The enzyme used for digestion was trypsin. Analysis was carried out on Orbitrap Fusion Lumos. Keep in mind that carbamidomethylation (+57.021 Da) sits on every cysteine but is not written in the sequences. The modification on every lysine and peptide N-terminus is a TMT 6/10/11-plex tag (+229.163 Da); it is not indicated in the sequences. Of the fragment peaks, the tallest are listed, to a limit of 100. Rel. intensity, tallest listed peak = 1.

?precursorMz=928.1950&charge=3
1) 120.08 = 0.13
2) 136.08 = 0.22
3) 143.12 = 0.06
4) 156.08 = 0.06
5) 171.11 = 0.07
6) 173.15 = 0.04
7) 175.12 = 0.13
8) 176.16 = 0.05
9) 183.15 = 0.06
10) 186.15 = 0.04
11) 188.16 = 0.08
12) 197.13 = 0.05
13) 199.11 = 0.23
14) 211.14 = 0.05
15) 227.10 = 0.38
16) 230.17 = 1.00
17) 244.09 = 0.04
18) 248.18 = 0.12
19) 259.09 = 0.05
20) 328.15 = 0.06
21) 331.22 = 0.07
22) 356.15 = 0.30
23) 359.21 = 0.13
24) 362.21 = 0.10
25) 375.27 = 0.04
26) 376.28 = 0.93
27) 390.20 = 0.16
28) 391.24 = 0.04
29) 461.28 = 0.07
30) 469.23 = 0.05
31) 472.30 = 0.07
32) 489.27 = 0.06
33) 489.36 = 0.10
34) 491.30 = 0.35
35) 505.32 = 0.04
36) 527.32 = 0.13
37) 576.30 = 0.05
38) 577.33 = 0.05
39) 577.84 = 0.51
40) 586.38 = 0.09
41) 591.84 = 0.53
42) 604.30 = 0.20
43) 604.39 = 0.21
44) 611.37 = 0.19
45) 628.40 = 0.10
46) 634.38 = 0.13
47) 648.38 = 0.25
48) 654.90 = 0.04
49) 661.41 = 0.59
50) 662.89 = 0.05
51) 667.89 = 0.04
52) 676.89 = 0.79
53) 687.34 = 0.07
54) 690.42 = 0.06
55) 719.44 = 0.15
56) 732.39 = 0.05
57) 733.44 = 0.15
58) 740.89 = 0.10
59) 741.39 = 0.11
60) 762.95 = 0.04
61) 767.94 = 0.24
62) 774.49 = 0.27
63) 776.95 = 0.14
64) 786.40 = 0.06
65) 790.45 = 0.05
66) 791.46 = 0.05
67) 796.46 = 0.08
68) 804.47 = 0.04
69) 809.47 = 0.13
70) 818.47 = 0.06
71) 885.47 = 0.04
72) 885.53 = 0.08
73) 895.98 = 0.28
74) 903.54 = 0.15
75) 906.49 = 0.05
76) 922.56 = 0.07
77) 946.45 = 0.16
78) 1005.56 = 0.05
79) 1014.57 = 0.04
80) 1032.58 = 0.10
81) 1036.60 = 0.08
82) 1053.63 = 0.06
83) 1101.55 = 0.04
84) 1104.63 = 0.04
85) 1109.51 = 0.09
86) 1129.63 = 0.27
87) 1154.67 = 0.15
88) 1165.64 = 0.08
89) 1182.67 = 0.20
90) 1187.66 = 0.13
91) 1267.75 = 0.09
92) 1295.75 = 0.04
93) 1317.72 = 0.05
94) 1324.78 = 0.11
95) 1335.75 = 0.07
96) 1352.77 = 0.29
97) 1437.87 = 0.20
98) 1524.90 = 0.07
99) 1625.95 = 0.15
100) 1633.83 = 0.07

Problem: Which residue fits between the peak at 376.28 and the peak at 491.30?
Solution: It works out to 115.02, which fits aspartate (D) (residue mass 115.03).

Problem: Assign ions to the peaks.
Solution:
- 230.17: tag ion
- 376.28: y1
- 676.89: b10++
- 661.41: y4
- 591.84: b8++
- 227.10: PE internal
- 491.30: y2
- 356.15: PEE internal
- 1352.77: b10
- 774.49: y5
- 1129.63: y8
- 648.38: b9++
- 767.94: b12-H2O++
- 199.11: PT internal
- 604.39: y3
- 1182.67: b8
- 611.37: b3-NH3
- 903.54: y6
- 733.44: b11++
- 1154.67: a8
- 776.95: b12++
- 527.32: b7++
- 359.21: b1
- 809.47: b5-NH3
- 1324.78: a10
- 628.40: b3
- 1032.58: y7
- 586.38: y3-H2O
- 1267.75: a9
- 1165.64: b8-NH3
- 1036.60: b7-NH3
- 885.53: y6-H2O
- 922.56: b6-NH3
- 331.22: a1
- 171.11: LG internal
- 472.30: b2
- 1335.75: b10-NH3
- 818.47: b13-H2O++
- 1053.63: b7
- 143.12: LG-CO internal
- 328.15: TPE internal
- 469.23: PEEL internal
- 1317.72: y10
- 259.09: EE internal
- 1295.75: b9
- 244.09: NE internal
- 667.89: b10-H2O++
- 1014.57: y7-H2O

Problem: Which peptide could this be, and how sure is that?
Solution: ELRPTLNELGISTPEELGLDK (0.99)

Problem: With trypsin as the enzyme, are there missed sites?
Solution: The peptide contains none.